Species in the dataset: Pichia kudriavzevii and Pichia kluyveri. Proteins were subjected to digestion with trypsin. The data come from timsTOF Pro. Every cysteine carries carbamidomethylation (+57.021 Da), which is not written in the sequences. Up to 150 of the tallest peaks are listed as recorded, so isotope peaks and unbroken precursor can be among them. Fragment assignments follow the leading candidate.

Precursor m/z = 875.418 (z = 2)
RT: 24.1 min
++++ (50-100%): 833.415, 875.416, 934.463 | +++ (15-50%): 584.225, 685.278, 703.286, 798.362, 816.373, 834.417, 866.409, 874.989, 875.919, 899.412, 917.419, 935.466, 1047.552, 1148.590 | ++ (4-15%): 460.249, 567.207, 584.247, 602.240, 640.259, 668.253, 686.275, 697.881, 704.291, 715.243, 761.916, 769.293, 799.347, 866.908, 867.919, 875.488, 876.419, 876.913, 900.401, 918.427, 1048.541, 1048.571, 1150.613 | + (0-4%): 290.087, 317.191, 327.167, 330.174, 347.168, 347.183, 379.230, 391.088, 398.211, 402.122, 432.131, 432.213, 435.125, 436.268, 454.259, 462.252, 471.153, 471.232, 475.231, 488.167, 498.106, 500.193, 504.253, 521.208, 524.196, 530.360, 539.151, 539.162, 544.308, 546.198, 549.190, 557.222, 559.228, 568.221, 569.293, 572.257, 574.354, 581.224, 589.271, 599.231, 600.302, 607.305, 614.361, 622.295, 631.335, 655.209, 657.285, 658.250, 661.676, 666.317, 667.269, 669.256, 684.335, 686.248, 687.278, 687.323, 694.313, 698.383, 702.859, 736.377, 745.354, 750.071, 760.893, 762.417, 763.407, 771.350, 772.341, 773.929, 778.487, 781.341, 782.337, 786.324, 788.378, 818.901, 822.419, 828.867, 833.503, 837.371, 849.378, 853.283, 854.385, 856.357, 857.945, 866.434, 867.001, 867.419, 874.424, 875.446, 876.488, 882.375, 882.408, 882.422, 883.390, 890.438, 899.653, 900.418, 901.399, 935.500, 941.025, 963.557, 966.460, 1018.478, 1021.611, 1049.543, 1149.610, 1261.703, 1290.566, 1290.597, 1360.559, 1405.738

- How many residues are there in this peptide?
  Length: 16 residues.

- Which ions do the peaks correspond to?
  y3 = 347.168, y4 = 460.249, y7 = 833.415, y8 = 934.463, y9 = 1047.552, y10 = 1148.590, y11++ = 631.335, y13 = 1405.738, y14++ = 760.893, b4 = 402.122, b6 = 602.240, b7 = 703.286, b8 = 816.373, b9 = 917.419, b12 = 1290.597, y5-NH3 = 572.257, b5-H2O = 471.153, b6-H2O = 584.225, b7-H2O = 685.278, b7-NH3 = 686.248, b8-H2O = 798.362, b8-NH3 = 799.347, b9-H2O = 899.412, b9-NH3 = 900.401, a8 = 788.378, precursor-H2O++ = 866.409, precursor++ = 875.416, b7 isotope = 704.291, y7 isotope = 834.417, precursor-H2O++ isotope = 866.908, precursor++ isotope = 875.919, precursor++ 2nd isotope = 876.419, precursor++ 3rd isotope = 876.913, b9-H2O isotope = 900.418, b9-NH3 isotope = 901.399, b9 isotope = 918.427, y8 isotope = 935.466

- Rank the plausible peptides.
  {"NDDGSLTLTPFEIDGR": 0.99}

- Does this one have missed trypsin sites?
  Count: 0.

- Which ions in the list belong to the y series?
  y3, y4, y7, y8, y9, y10, y11, y13 and y14.

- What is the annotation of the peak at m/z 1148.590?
  You are looking at y10 at m/z 1148.590, which corresponds to the last 10 residues (TLTPFEIDGR), charge 1+.

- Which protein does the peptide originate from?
  Protein ROT1 (DAPK24_041180, A0AAV5R860, Pichia kluyveri), residues 290 to 305.